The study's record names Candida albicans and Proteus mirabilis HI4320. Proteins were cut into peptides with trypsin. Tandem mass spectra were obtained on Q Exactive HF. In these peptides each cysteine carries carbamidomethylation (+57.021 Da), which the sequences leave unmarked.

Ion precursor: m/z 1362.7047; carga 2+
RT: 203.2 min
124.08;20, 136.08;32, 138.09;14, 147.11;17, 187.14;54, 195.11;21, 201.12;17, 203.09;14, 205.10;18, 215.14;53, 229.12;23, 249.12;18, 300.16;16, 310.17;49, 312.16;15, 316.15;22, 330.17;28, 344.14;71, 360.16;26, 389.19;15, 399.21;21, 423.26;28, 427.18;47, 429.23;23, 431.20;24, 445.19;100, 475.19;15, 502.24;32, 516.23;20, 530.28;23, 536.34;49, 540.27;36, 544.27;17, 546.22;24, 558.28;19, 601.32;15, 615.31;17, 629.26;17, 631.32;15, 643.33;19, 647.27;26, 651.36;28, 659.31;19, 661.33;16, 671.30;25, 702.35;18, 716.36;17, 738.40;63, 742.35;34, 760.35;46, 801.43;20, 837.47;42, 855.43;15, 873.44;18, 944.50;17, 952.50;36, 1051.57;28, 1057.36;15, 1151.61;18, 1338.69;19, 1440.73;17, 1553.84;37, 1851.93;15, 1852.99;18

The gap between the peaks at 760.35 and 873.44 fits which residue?
The step is 113.09; leucine or isoleucine (L/I) has residue mass 113.08 and matches it.

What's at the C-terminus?
Lysine, i.e. K.

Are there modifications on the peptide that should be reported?
Negative.

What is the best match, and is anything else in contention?
1) TLDDIMAIADILTGMVVDVSDLLYK, probability 0.99

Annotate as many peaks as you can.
{"y(1) +K": 147.11, "y(2) +Y": 310.17, "y(3) +L": 423.26, "y(4) +L": 536.34, "y(5) +D": 651.36, "y(6) +S": 738.40, "y(7) +V": 837.47, "y(8) +D": 952.50, "y(9) +V": 1051.57, "y(12) +GMV": 1338.69, "b(2) +TL": 215.14, "b(3) +D": 330.17, "b(4) +D": 445.19, "b(5) +I": 558.28, "b(7) +MA": 760.35, "b(8) +I": 873.44, "y(12)-NH3²⁺": 661.33, "b(3)-H2O": 312.16, "b(4)-H2O": 427.18, "b(5)-H2O": 540.27, "b(6)-H2O": 671.30, "b(7)-H2O": 742.35, "b(8)-H2O": 855.43, "a(2)": 187.14, "a(5)": 530.28, "int. LD-CO": 201.12, "int. MA": 203.09, "int. LD": 229.12, "int. IAD": 300.16, "int. SDL": 316.15, "int. LDD": 344.14, "int. DIM": 360.16, "int. TGMV": 389.19, "int. SDLL": 429.23, "int. DIMA": 431.20, "int. DDIM": 475.19, "immonium Y": 136.08}

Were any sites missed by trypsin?
No site was missed.

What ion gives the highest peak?
Ion: b(4). m/z: 445.19. Corresponds to the first 4 residues (TLDD), charge 1+.